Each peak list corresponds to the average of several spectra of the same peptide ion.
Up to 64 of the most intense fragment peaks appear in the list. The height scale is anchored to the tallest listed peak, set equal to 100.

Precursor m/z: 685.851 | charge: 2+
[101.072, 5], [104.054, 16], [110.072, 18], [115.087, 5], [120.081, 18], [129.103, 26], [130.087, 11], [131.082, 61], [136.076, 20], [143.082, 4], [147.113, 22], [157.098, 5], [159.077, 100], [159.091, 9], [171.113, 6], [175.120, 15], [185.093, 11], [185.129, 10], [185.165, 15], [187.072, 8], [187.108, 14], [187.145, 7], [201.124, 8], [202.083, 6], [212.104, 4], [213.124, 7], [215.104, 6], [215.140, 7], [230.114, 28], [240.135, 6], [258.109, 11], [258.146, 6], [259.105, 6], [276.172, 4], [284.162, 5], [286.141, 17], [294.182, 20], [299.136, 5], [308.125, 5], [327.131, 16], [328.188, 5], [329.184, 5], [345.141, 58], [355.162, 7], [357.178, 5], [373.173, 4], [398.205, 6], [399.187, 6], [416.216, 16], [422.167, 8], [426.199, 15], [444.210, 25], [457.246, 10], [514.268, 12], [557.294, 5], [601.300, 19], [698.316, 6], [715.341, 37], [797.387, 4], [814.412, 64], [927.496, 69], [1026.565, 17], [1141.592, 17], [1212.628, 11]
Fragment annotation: int AA-CO at 115.087, F immonium at 120.081, y1-H2O at 129.103, y1-NH3 at 130.087, a2 at 131.082, Y immonium at 136.076, int AA at 143.082, y1 at 147.113, b2 at 159.077, int AD at 187.072, int DV-CO at 187.108, int NS at 202.083, b3-H2O at 212.104, int DV at 215.104, b3 at 230.114, int AAD at 258.109, int NSG at 259.105, y2-H2O at 276.172, int ADV at 286.141, y2 at 294.182, int SGY at 308.125, b4-H2O at 327.131, int DVI at 328.188, b4 at 345.141, int AADV at 357.178, a5 at 416.216, int NSGY at 422.167, b5-H2O at 426.199, b5 at 444.210, y3 at 457.246, y4 at 514.268, b6 at 557.294, y5 at 601.300, y6-NH3 at 698.316, y6 at 715.341, y7-NH3 at 797.387, y7 at 814.412, y8 at 927.496, y9 at 1026.565, y10 at 1141.592, y11 at 1212.628
Proposed sequence: SAADVIVNSGYFK (confidence 0.99)
Mods: none
Monoisotopic mass: 1369.6878 Da
Cleavages seen: 11 of 12
Species: Escherichia coli
Stretches of unproven order: S1-A2

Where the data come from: In terms of species, the sample is from Escherichia coli. Fragmentation by HCD.